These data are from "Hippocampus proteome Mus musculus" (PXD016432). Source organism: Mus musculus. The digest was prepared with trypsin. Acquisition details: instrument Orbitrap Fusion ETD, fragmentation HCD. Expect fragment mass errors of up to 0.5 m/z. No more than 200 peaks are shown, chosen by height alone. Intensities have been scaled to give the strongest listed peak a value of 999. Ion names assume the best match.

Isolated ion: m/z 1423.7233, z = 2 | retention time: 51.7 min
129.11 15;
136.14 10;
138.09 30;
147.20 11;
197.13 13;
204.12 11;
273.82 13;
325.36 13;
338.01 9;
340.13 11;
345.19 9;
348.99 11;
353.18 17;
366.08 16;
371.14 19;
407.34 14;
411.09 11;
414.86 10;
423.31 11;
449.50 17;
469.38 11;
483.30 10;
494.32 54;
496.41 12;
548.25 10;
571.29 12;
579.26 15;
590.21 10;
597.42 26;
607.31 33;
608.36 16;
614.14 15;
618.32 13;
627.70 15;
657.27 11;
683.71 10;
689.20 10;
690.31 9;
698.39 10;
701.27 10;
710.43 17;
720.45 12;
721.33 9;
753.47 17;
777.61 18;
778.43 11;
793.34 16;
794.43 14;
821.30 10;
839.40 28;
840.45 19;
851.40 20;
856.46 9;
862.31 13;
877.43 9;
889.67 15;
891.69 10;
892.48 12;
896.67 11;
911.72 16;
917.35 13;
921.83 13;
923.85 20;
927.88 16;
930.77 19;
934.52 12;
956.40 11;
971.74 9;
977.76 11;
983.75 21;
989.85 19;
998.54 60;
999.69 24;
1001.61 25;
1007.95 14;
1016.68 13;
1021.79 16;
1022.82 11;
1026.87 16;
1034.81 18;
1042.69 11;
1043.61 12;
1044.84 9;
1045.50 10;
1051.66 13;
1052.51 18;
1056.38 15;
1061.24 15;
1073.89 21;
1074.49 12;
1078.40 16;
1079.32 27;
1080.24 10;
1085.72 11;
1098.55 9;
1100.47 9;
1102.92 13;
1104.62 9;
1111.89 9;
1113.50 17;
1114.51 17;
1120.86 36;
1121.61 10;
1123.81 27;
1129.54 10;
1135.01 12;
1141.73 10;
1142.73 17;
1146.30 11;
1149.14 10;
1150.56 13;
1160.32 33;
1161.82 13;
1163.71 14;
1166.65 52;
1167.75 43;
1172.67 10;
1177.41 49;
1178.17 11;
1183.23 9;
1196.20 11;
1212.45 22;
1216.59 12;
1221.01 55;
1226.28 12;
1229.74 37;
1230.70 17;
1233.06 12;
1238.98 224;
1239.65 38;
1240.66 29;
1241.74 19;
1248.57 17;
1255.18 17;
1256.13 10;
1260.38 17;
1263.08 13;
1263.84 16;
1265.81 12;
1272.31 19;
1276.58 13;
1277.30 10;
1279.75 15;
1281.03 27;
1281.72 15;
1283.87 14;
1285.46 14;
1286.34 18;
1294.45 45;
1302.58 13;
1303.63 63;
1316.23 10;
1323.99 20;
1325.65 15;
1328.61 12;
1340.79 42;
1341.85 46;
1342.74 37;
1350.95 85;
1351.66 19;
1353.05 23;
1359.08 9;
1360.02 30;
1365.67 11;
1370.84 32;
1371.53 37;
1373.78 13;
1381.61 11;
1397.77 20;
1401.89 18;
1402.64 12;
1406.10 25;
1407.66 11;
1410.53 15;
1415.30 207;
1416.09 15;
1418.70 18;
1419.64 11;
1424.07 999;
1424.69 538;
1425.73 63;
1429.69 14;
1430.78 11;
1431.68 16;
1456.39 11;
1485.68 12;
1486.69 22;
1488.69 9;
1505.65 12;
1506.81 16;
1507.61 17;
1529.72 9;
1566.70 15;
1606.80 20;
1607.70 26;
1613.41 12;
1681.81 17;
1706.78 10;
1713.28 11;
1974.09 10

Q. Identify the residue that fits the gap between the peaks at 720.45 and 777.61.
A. The residue mass of glycine (G) is 57.02, which matches the gap of 57.16.

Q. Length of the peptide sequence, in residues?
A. 27 residues.

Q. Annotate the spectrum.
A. y1+ = 147.20 | y3+ = 407.34 | y4+ = 494.32 | y5+ = 607.31 | y6+ = 720.45 | y7+ = 777.61 | y11+ = 1166.65 | y12+ = 1281.72 | y13+ = 1418.70 | y15+ = 1606.80 | y24++ = 1238.98 | y25++ = 1303.63 | y26++ = 1360.02 | b3+ = 371.14 | b5+ = 597.42 | b6+ = 710.43 | b7+ = 839.40 | b9+ = 983.75 | b11+ = 1141.73 | b13+ = 1341.85 | y1-H2O+ = 129.11 | y24-H2O++ = 1229.74 | b3-H2O+ = 353.18 | b5-H2O+ = 579.26 | b10-H2O+ = 1052.51 | a11+ = 1113.50 | b26++ or y26-H2O++ = 1350.95 | y5+ M+1 = 608.36 | y7+ M+1 = 778.43 | b7+ M+1 = 840.45 | y11+ M+1 = 1167.75 | b13+ M+1 = 1342.74 | y13+ M+1 = 1419.64

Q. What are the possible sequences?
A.
* KIEPELEGSSAVTSHDSSTNGLISFIK 0.99

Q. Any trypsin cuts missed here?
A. Cleavage was missed after K1, for a total of 1.

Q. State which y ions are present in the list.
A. y1, y3, y4, y5, y6, y7, y11, y12, y13, y15, y24, y25 and y26.